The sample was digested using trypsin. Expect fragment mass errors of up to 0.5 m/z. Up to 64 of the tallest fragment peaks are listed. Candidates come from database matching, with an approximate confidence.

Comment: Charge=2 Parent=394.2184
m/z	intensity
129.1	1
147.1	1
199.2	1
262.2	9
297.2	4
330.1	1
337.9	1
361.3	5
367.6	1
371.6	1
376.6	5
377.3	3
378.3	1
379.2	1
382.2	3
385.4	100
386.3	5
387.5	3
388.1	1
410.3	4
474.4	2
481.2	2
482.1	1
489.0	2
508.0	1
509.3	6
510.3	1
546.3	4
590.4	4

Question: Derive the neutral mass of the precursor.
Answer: The calculation (m/z − 1.00728) × 2 returns 786.422 Da.

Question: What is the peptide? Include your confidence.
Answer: QGQLVDK, 0.98

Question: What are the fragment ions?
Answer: prec-H2O++ 385.4, y2 262.2, b5-NH3 509.3, y3 361.3, b3-NH3 297.2, b4-NH3 410.3, y4 474.4, b5-NH3 isotope 510.3

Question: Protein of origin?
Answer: Mitochondria-eating protein C-terminal domain-containing protein (CGI_10002917, K1QK25), residues 1170 to 1176 (not unique: other genes encoding it, 4).

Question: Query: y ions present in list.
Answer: y2, y3 and y4.

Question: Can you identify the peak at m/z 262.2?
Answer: What appears at m/z 262.2 is y2, namely the last 2 residues (DK), charge 1+.

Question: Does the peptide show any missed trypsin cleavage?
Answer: Missed cleavages: none.